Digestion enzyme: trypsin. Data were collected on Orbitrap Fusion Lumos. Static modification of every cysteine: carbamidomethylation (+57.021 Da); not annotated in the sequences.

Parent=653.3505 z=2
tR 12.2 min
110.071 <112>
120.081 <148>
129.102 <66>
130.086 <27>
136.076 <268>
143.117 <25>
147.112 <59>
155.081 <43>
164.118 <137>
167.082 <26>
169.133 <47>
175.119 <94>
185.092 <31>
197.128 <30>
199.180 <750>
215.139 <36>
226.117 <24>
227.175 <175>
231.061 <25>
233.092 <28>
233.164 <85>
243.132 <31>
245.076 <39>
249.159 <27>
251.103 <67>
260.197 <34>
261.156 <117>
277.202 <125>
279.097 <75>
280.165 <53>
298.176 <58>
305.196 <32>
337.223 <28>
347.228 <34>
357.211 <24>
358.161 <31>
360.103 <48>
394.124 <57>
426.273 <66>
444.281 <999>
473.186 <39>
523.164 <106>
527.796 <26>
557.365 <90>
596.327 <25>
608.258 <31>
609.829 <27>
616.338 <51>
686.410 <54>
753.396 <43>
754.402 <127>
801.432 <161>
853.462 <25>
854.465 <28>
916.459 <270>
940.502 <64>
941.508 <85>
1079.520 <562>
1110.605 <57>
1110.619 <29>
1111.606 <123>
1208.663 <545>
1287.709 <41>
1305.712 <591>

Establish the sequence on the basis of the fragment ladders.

The precursor sits at m/z 653.3505 with charge 2+, so the neutral mass is 1304.686 Da.

Start at 19.018 (water plus a proton) and follow the y series from the C-terminus:
y1 147.112: +128.094 = K
y2 260.197: +113.085 = L/I
y3 347.228: +87.031 = S
y4 444.281: +97.053 = P
y5 557.365: +113.084 = L/I
y6 686.410: +129.045 = E
y7 801.432: +115.022 = D
y8 916.459: +115.027 = D
y9 1079.520: +163.061 = Y
Step from the final y ion to the whole peptide (MH+): 226.17 = a mass that would fit L/I + L/I

The steps fix [gap 226.17]YDDELPSLK, where a mass stands for residues that they leave open. Read L as L or I.

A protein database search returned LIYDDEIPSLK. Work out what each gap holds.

- LI: calculated 226.168, observed 226.17
Calculated mass 1304.686 Da; observed 1304.686 Da.

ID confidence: 0.99
Fragment assignments: y(1) 147.11, y(2) 260.20, y(3) 347.23, y(4) 444.28, y(5) 557.37, y(6) 686.41, y(7) 801.43, y(8) 916.46, y(9) 1079.52, b(2) 227.18, y(1)-H2O 129.10, y(1)-NH3 130.09, y(4)-H2O 426.27, a(2) 199.18, PS-H2O internal 167.08, PS internal 185.09, EI-CO internal 215.14, DD internal 231.06, EI internal 243.13, DE internal 245.08, YD-CO internal 251.10, YD internal 279.10, IPS-H2O internal 280.17, IPS internal 298.18, DEI internal 358.16, DDE internal 360.10, YDD internal 394.12, DDEI internal 473.19, YDDE internal 523.16, Imm-Y 136.08